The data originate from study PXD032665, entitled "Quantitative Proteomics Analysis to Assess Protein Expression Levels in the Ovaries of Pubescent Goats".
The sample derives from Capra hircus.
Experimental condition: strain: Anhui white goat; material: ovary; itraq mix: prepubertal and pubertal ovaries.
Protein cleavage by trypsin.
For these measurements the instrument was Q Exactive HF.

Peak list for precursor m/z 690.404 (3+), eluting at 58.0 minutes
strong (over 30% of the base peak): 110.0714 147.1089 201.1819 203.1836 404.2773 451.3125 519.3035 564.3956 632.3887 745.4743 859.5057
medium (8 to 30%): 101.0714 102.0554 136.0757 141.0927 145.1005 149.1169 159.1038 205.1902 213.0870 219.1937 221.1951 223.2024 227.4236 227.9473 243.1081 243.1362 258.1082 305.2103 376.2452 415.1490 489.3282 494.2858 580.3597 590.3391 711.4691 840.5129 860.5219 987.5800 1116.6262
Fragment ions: 451.3125 = y1, 564.3956 = y2, 711.4691 = y3, 840.5129 = y4, 404.2773 = b1, 519.3035 = b2, 632.3887 = b3, 745.4743 = b4, 859.5057 = b5, 987.5800 = b6, 1116.6262 = b7, 243.1081 = internal NQ, 258.1082 = internal QE, 101.0714 = imm Q, 102.0554 = imm E, 305.2103 = tag ion
First choice: [iTRAQ8plex]-VDLLNQEIEFLK[iTRAQ8plex]
P(correct): 99%
Runners-up: -
Mods: an iTRAQ 8-plex tag on the N-terminus and an iTRAQ 8-plex tag on K12
Matched intensity: 56%
Protein: Keratin, type II cytoskeletal 2 epidermal (KRT2, P35908)
Protein positions: 303-314
Species: Homo sapiens
Neutral mass: 2068.190 Da
Residues the ladder does not order: none